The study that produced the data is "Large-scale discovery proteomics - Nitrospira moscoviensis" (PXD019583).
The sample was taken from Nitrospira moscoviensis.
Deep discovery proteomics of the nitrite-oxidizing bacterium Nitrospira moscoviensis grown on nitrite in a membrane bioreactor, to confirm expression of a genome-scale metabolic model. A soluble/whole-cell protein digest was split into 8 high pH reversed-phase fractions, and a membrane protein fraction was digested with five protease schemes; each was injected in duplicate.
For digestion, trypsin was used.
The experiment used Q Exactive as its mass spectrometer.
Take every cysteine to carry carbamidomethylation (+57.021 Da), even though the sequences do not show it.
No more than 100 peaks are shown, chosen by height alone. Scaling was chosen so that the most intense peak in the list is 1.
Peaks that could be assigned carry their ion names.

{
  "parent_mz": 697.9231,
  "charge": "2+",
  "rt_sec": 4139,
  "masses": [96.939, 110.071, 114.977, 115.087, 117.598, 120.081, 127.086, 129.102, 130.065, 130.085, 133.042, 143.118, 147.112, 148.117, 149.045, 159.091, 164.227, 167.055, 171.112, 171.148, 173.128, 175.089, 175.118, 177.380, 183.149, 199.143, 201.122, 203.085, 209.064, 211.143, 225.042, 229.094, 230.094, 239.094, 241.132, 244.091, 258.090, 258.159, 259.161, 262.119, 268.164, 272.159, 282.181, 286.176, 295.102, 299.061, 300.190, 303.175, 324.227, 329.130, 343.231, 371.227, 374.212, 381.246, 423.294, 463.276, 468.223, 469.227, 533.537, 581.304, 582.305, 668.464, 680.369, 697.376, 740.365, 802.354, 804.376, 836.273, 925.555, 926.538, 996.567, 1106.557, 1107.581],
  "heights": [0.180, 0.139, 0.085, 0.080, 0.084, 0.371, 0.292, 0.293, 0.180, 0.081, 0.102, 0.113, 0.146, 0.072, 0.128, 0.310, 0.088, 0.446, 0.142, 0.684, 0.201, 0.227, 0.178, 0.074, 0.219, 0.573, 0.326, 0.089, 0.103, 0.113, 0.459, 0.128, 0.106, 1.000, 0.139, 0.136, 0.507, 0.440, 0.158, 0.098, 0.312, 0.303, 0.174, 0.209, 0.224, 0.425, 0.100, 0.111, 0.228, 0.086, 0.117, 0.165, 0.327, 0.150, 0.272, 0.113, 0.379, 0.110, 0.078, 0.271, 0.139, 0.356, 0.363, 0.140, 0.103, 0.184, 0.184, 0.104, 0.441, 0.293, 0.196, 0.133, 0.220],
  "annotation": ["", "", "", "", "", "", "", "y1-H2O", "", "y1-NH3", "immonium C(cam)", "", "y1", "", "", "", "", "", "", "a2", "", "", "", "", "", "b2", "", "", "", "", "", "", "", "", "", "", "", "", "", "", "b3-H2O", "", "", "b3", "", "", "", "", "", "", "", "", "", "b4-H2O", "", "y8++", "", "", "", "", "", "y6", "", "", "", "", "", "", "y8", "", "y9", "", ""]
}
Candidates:
1. VVSLAPCPILVVK: strong
Modified residues: only the fixed ones
Monoisotopic mass: 1393.8367 Da
Error: -3.6 ppm
Bonds covered: 6 of 12
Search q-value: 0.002
Organism: Nitrospira moscoviensis
Observed mass: 1393.832 Da
Residues the ladder does not order: P6-C7, P8-V12